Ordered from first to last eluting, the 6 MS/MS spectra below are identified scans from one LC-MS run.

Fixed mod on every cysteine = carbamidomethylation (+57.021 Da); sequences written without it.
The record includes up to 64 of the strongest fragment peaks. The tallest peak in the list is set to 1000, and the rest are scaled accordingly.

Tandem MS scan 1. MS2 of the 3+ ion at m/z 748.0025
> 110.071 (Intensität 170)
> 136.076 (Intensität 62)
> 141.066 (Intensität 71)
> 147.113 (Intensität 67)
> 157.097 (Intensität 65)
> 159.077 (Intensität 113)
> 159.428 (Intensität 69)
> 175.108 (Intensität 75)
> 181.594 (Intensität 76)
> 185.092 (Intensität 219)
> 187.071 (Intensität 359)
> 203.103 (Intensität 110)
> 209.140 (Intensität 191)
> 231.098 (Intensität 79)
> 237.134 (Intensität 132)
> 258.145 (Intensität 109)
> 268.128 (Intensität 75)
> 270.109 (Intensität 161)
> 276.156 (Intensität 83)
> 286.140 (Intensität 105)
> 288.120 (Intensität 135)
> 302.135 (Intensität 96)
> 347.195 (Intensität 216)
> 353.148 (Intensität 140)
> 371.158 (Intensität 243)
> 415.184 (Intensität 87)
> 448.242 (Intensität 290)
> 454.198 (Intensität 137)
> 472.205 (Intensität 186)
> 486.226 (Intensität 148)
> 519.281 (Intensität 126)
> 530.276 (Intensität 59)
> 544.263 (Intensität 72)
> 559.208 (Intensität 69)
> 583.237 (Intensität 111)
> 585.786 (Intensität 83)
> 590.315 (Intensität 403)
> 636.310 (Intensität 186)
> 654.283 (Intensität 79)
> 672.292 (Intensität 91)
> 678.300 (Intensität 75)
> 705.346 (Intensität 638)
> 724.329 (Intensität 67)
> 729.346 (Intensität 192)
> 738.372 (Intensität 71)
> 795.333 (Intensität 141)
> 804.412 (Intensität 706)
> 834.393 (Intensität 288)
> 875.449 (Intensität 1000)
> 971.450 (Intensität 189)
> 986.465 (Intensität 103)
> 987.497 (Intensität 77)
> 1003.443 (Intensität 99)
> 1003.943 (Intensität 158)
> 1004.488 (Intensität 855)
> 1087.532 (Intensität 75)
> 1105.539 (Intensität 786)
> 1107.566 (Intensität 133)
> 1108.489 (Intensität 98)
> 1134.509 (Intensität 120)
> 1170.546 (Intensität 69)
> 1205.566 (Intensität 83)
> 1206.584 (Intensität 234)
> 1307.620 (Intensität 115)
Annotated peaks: 678.300 (y5) | 834.393 (y7) | 971.450 (y8) | 486.226 (y8 2+) | 1134.509 (y9) | 1205.566 (y10) | 724.329 (y12 2+) | 1003.443 (y17 2+) | 237.134 (b2) | 795.333 (b7) | 1108.489 (b10) | 209.140 (a2) | 110.071 (imm(H)) | 136.076 (imm(Y)) | 1003.943 (y17 2+ 13C)
Potential peptides:
  HVDQEDAIEAYHGVCQTNR, probability 0.90
Formula: C92H140N30O34S
Calculated monoisotopic mass: 2240.9869 Da
Protein match: Isoform 2 of Unconventional myosin-Vb (MYO5B, Q9ULV0-2)
Protein's organism: Homo sapiens
Stretches of unproven order: H1-V2, D3-A7, I8-E9, G13-V14, C15-R19
Probable co-eluting peptide: GETTTEAVDAATAEK, 2+, precursor 747.35. Ions: 147.113 (y1) | 187.071 (b2) | 276.156 (y2) | 288.120 (b3) | 347.195 (y3) | 448.242 (y4) | 519.281 (y5) | 590.315 (y6) | 705.346 (y7) | 804.412 (y8) | 875.449 (y9) | 1004.488 (y10) | 1105.539 (y11) | 1206.584 (y12)

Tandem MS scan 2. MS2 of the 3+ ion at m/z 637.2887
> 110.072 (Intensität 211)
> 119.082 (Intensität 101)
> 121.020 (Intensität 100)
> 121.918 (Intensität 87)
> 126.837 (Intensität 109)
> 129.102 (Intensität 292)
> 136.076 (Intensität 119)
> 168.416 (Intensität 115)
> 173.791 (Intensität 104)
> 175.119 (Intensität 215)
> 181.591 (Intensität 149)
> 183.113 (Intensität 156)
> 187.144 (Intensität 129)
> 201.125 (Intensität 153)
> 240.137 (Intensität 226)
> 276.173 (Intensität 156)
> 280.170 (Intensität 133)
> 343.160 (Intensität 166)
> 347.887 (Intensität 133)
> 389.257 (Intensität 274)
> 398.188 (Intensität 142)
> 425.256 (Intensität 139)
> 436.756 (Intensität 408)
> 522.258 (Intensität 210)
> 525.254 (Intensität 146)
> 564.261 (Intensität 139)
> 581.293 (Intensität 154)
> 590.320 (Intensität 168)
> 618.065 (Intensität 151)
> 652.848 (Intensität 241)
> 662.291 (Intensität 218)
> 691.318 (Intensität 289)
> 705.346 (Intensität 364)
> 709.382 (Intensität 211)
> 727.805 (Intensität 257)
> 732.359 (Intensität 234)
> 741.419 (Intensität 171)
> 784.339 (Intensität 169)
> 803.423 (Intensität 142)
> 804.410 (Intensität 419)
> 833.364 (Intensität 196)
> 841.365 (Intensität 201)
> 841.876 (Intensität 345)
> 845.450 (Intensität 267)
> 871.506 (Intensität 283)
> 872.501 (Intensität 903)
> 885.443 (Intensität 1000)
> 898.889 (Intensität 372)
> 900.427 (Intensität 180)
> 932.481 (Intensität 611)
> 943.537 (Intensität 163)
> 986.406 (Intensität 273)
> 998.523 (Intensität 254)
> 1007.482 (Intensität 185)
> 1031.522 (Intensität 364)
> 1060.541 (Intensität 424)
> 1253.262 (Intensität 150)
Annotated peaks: 784.339 (y6) | 986.406 (y8) | 662.291 (y11 2+) | 727.805 (y12 2+) | 841.365 (y14 2+) | 898.889 (y15 2+) | 343.160 (b3) | 129.102 (y1-H2O) | 201.125 (a2) | 110.072 (imm(H))
Potential peptides:
  LDNLMSHLSDCEHNPK, probability 0.90
Formula: C78H124N24O28S2
Calculated monoisotopic mass: 1908.8458 Da
Protein match: E3 ubiquitin-protein ligase NRDP1 (RNF41, Q9H4P4)
Protein's organism: Homo sapiens
Stretches of unproven order: S6-L8, S9-D10, C11-K16

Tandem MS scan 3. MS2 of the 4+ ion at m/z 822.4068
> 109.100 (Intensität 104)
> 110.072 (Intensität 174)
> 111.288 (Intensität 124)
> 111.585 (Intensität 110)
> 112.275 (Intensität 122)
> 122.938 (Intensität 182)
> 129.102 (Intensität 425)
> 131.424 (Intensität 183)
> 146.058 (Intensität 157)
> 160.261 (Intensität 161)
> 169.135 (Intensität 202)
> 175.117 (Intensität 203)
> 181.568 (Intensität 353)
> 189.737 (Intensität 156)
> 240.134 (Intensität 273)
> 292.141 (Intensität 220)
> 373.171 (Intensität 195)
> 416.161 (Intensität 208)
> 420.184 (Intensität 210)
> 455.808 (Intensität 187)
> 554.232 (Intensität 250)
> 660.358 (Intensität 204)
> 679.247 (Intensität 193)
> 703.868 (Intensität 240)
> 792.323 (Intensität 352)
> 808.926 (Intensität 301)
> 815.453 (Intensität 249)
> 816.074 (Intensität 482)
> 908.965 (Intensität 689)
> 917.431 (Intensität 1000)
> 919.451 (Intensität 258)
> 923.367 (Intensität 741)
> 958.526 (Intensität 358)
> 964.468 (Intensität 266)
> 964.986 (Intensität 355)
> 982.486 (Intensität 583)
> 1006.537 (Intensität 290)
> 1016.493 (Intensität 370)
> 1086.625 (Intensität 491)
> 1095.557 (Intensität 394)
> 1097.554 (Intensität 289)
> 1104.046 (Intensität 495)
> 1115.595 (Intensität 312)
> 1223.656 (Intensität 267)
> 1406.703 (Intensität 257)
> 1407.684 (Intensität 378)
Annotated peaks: 175.117 (y1) | 660.358 (y6) | 917.431 (y8) | 1016.493 (y9) | 1406.703 (y13) | 808.926 (y15 2+) | 1006.537 (y19 2+) | 679.247 (b6) | 792.323 (b7) | 923.367 (b8) | 554.232 (b10 2+) | 1097.554 (y10-H2O) | 292.141 (PGH internal) | 110.072 (imm(H))
Potential peptides:
  DSHDSHLMPSPAPVAQPLPGHVVPCPSPFGR, probability 0.90
Formula: C145H220N42O42S2
Calculated monoisotopic mass: 3285.5812 Da
Protein match: Tastin (TROAP, Q12815)
Protein's organism: Homo sapiens
Stretches of unproven order: D1-H6, P9-S10, P11-A12, P13-Q16, P17-L18, P19-V22, P24-C25, P26-G30

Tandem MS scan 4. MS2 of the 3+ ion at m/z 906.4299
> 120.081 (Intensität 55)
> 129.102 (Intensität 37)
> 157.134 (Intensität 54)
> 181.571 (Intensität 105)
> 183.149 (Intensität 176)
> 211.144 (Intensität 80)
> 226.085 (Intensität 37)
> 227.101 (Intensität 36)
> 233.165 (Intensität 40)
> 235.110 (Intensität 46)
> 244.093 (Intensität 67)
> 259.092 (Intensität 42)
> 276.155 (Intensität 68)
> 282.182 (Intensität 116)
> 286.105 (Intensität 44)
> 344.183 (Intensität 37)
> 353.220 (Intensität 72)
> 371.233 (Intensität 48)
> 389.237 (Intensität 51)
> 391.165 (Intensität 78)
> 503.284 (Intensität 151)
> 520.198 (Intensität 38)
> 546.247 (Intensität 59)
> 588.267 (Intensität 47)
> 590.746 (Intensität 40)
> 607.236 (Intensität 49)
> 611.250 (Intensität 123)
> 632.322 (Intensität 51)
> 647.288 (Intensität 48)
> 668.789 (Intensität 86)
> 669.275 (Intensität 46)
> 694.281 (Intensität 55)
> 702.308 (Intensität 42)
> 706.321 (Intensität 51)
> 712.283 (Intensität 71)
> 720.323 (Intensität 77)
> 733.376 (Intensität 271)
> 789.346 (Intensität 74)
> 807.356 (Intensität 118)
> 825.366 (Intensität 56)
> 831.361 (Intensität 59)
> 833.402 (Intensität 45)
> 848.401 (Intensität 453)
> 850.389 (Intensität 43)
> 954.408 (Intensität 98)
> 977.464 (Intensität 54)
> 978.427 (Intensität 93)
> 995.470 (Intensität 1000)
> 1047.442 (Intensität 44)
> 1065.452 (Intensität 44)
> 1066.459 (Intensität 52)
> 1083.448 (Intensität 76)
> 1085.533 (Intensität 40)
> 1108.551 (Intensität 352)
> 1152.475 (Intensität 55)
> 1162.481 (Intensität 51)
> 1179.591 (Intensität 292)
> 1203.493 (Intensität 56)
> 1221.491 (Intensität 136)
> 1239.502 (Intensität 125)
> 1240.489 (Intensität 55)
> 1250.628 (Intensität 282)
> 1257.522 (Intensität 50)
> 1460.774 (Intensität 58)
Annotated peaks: 276.155 (y2) | 389.237 (y3) | 503.284 (y4) | 632.322 (y5) | 733.376 (y6) | 848.401 (y7) | 995.470 (y8) | 1108.551 (y9) | 1179.591 (y10) | 1250.628 (y11) | 1460.774 (y13) | 712.283 (b7) | 825.366 (b8) | 954.408 (b9) | 1083.448 (b10) | 1257.522 (b12) | 129.102 (y1-H2O) | 371.233 (y3-H2O) | 977.464 (y8-H2O) | 244.093 (b3-H2O) | 391.165 (b4-H2O) | 807.356 (b8-H2O) | 1065.452 (b10-H2O) | 1152.475 (b11-H2O) | 1239.502 (b12-H2O) | 183.149 (PI-CO internal) | 211.144 (PI internal) | 235.110 (SF internal) | 259.092 (EE internal) | 282.182 (PIA internal) | 344.183 (TLE internal) | 353.220 (PIAA internal) | 120.081 (imm(F)) | 1066.459 (b10-H2O 13C)
Potential peptides:
  SSSFSDTLEESSPIAAIFDTENLEK, probability 0.99
Formula: C117H181N27O47
Calculated monoisotopic mass: 2716.2603 Da
Protein match: Desmoplakin (DSP, P15924)
Protein's organism: Homo sapiens
Stretches of unproven order: S1-T7, P13-I14, E24-K25

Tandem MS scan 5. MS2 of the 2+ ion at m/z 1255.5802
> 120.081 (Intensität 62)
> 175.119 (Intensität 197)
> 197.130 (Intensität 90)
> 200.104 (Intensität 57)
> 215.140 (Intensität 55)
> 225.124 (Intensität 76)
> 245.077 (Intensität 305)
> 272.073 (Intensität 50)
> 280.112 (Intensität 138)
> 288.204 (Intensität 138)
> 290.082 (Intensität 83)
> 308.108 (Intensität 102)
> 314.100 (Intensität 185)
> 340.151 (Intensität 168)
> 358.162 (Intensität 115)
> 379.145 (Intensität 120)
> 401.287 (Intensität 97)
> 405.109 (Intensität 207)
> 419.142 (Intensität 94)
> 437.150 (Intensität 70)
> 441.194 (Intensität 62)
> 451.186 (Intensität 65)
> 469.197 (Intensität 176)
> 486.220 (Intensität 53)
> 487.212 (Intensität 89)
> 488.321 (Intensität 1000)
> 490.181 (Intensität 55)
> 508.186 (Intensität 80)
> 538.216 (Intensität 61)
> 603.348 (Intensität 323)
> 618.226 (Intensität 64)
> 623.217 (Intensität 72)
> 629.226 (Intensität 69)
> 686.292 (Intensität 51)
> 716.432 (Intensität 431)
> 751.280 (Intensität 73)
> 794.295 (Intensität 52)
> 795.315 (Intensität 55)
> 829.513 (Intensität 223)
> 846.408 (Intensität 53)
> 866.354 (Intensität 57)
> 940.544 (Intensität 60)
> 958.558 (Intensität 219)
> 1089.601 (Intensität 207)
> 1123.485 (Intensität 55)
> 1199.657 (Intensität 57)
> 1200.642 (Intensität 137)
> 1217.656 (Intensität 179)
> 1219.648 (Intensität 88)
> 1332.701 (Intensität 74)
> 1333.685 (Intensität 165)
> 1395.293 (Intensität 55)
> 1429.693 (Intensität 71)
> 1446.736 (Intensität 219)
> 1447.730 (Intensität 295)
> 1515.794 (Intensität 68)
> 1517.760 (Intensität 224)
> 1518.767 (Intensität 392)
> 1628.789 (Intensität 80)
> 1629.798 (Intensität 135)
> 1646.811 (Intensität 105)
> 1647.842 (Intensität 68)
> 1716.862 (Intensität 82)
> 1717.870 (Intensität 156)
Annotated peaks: 175.119 (y1) | 288.204 (y2) | 401.287 (y3) | 488.321 (y4) | 603.348 (y5) | 716.432 (y6) | 829.513 (y7) | 958.558 (y8) | 1089.601 (y9) | 1217.656 (y10) | 1446.736 (y12) | 1517.760 (y13) | 1716.862 (y15) | 358.162 (b3) | 940.544 (y8-H2O) | 1199.657 (y10-H2O) | 1200.642 (y10-NH3) | 1429.693 (y12-NH3) | 1628.789 (y14-NH3) | 225.124 (b2-H2O) | 340.151 (b3-H2O) | 469.197 (b4-H2O) | 629.226 (b5-H2O) | 215.140 (a2) | 200.104 (AQ internal) | 245.077 (DE internal) | 272.073 (EC-H2O internal) | 280.112 (CF-CO internal) | 290.082 (EC internal) | 308.108 (CF internal) | 379.145 (CFA internal) | 405.109 (DEC internal) | 419.142 (ECF-H2O internal) | 437.150 (ECF internal) | 508.186 (ECFA internal) | 120.081 (imm(F)) | 1447.730 (y12 13C) | 1518.767 (y13 13C) | 1629.798 (y14-NH3 13C) | 1717.870 (y15 13C)
Potential peptides:
  ELDECFAQANDQMEILDSLIR, probability 0.99
Formula: C105H168N28O39S2
Calculated monoisotopic mass: 2509.1465 Da
Protein match: Desmoplakin (DSP, P15924)
Protein's organism: Homo sapiens
Stretches of unproven order: E1-D3, E4-F6, A7-Q8, N10-D11

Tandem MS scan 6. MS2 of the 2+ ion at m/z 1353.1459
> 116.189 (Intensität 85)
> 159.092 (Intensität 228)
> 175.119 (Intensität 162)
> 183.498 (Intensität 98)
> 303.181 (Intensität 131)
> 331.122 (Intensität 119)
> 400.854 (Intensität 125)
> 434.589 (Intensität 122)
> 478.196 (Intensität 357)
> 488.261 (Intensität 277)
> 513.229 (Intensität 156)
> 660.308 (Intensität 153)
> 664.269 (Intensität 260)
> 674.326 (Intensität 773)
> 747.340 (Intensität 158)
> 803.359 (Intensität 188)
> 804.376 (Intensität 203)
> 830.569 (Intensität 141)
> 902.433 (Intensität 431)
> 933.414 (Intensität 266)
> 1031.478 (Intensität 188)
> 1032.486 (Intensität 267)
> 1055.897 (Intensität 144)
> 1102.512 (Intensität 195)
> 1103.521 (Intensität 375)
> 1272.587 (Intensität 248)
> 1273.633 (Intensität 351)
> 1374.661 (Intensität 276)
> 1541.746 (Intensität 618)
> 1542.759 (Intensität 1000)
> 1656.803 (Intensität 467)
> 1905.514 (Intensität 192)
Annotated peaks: 175.119 (y1) | 303.181 (y2) | 488.261 (y4) | 674.326 (y6) | 803.359 (y7) | 902.433 (y8) | 1031.478 (y9) | 1102.512 (y10) | 1541.746 (y15) | 331.122 (b4) | 478.196 (b5) | 664.269 (b6) | 933.414 (b9-H2O) | 1032.486 (b10-H2O) | 1656.803 (b17-H2O) | 159.092 (imm(W)) | 1542.759 (y15 13C)
Potential peptides:
  DASGFWSSLVNPATGLAEVEGENAQR, probability 0.90
Formula: C116H177N33O42
Calculated monoisotopic mass: 2704.2729 Da
Protein match: Ras GTPase-activating-like protein IQGAP3 (IQGAP3, Q86VI3)
Protein's organism: Homo sapiens
Stretches of unproven order: D1-G4, S7-N11, P12-L16, G21-E22, N23-A24

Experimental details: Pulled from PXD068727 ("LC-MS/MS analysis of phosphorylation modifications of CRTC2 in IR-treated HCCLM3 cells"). The sample originates from Homo sapiens. Experimental condition: strain: HCCLM3; material: cells; treatment: ionizing irradiation; extract: CRTC2 pull-down, tryptic digest. The enzyme used for digestion was trypsin. Which instrument and fragmentation? Orbitrap Eclipse and HCD.